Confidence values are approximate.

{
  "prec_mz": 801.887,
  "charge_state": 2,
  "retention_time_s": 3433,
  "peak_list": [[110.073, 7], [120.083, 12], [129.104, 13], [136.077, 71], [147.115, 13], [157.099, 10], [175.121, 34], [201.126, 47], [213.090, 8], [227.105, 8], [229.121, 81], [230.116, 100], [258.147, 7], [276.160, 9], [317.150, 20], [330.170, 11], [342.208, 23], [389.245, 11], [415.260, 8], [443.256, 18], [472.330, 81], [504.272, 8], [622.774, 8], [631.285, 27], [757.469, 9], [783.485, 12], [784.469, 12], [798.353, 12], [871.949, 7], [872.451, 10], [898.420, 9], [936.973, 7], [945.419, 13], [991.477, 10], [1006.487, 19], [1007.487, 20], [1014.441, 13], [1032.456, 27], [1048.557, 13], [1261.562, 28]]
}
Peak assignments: y2 +PN 230.116 | y3 +S 317.150 | y11 1261.562 | y11(2+) 631.285 | b2 +DL 229.121 | b3 +L 342.208 | y2-NH3 213.090 | y11-NH3(2+) 622.774 | a2 201.126 | int. PE 227.105 | imm H 110.073 | imm F 120.083
Potential peptides:
- DLLPEGFTHEFSPN 0.70
Precursor neutral mass: 1601.759 Da

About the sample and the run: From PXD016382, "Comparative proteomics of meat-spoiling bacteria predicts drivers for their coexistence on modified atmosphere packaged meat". Sample details: material: bacterial cells; medium: meat simulation medium; time: exponential growth phase. Peptides were generated by digestion with trypsin. Acquired on Q Exactive HF-X with HCD.